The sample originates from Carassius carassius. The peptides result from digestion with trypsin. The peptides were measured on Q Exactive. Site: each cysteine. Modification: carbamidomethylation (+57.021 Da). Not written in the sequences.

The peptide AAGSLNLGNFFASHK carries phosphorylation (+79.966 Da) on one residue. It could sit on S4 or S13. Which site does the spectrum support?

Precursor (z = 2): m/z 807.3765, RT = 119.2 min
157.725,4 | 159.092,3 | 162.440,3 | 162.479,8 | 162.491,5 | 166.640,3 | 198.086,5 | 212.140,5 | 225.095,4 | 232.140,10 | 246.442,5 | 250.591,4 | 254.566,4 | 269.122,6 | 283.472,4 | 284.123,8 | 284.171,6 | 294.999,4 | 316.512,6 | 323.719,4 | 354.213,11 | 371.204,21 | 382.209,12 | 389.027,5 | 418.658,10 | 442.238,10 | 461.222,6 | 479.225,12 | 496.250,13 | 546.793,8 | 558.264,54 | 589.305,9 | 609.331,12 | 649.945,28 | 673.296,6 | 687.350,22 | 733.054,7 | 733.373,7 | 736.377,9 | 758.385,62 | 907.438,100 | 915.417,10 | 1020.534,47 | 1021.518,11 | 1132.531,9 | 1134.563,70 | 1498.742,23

S4 bears the modification, and the peptide is AAGS(+79.97)LNLGNFFASHK. The assignment to S4 agrees with y8 at 907.438, y9 at 1020.534 and y10 at 1134.563, while the assignment to S13 does not.

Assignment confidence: almost certain, 99%
Marked peaks: y8 = 907.44, y10 = 1134.56, prec-H3PO4^2+ = 758.39, y9 = 1020.53, y13-H3PO4^2+ = 687.35, y3 = 371.20, b6-H3PO4 = 496.25, b7-H3PO4 = 609.33, b5-H3PO4 = 382.21, y4 = 442.24, y6 = 736.38, y5 = 589.31, y2 = 284.17, b4-H3PO4 = 269.12